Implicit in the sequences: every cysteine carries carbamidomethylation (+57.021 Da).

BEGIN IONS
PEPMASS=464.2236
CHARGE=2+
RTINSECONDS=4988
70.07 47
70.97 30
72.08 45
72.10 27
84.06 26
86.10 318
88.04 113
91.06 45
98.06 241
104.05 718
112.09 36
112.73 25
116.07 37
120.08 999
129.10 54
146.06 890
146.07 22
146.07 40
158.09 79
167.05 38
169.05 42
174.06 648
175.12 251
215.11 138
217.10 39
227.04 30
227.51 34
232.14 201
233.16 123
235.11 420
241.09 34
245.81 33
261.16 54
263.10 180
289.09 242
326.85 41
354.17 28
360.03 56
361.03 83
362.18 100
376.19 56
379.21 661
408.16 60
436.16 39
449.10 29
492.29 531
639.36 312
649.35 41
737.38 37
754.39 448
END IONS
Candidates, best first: {"(+42.01)-MDFLFGR": 0.99}
Chemical formula: C43H62N10O11S
Calculated monoisotopic mass: 926.4320 Da
Bond coverage: 6 of 6
Stretches of unproven order: none
Labelled peaks: y_1 175.12, y_2 232.14, y_3 379.21, y_4 492.29, y_5 639.36, y_6 754.39, b_1 174.06, b_2 289.09, b_3 436.16, y_1-NH3 158.09, y_2-NH3 215.11, y_3-NH3 362.18, a_1 146.06, a_3 408.16, internal-FL-CO 233.16, internal-DF-CO 235.11, internal-FL 261.16, internal-DF 263.10, internal-DFL 376.19, L/I immonium 86.10, D immonium 88.04, M immonium 104.05, R-NH3 immonium 112.09, F immonium 120.08

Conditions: The protease here was trypsin. Fragmentation technique: HCD.